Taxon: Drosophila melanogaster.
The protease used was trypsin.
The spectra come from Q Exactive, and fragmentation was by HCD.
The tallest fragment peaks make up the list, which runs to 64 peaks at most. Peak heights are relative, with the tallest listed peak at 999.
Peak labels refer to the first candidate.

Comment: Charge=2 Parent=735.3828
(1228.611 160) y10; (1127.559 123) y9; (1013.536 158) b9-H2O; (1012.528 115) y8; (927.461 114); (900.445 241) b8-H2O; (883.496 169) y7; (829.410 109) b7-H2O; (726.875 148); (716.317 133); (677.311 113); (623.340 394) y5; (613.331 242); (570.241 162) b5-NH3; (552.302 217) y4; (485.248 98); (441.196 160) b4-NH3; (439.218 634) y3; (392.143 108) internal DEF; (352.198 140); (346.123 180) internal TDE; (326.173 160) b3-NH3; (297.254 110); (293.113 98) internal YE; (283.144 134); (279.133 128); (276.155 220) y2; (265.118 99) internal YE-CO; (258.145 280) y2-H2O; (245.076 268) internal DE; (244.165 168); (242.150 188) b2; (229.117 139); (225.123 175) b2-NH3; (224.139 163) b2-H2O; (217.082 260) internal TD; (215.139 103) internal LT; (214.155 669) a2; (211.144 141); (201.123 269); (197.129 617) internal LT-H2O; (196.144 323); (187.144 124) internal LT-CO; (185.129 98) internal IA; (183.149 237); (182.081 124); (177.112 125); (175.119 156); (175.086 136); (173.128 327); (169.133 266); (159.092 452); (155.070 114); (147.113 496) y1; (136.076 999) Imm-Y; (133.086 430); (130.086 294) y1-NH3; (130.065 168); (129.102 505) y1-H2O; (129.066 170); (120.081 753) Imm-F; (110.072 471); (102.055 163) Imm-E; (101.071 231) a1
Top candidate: QLTDEFIAIYEK
Match confidence: 0.99
Runners-up: none found
Chemical formula: C68H104N14O22
Calculated mass: 1468.7450 Da
Neutral mass: 1468.751 Da